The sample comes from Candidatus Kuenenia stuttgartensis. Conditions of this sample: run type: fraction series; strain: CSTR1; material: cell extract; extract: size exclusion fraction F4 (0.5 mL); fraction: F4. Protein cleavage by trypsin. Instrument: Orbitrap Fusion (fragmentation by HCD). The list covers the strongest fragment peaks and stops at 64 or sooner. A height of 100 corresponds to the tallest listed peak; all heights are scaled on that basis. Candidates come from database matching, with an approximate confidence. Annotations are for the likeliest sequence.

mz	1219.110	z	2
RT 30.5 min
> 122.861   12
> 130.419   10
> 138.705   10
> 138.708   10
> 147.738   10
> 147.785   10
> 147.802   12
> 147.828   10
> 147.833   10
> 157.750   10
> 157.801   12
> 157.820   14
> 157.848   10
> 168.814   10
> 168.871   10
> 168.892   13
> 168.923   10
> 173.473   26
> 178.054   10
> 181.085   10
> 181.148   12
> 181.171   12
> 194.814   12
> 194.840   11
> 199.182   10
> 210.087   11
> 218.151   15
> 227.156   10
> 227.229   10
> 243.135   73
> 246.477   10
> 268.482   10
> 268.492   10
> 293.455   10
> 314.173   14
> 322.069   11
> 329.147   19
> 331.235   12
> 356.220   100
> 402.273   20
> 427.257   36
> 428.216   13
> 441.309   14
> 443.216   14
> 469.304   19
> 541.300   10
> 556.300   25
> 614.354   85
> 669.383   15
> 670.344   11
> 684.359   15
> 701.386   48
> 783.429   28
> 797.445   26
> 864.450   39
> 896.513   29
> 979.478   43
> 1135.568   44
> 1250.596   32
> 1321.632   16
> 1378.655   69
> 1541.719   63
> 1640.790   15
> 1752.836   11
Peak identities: 218.151 y2+ +AK | 331.235 y3+ +L | 402.273 y4+ +A | 614.354 y6+ +PD | 701.386 y7+ +S | 864.450 y8+ +Y | 979.478 y9+ +D | 1135.568 y11+ +GV | 1250.596 y12+ +D | 1321.632 y13+ +A | 1378.655 y14+ +G | 1541.719 y15+ +Y | 1640.790 y16+ +V | 243.135 b2+ +IE | 356.220 b3+ +L | 469.304 b4+ +I | 669.383 b6+ +AE | 797.445 b7+ +Q | 896.513 b8+ +V | 684.359 y7-NH3+ | 441.309 a4+ | 314.173 IAE internal | 329.147 AEQ internal | 427.257 ELIA internal | 428.216 AEQV internal
Sequence: IELIAEQVYGADGVDYSPDALAK
Chance of being right: 99%
PTMs: none
Chemical formula: C109H169N25O38
Calculated mass: 2436.2060 Da
Explained intensity: 65%
Backbone bonds with an ion: 17 of 22
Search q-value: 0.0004
Protein: Formate--tetrahydrofolate ligase (ftsH, Q1PUK7)
Protein positions: 477-499
Neutral mass: 2436.205 Da
Stretches of unproven order: I1-E2, A5-E6, G13-V14, P18-D19, A22-K23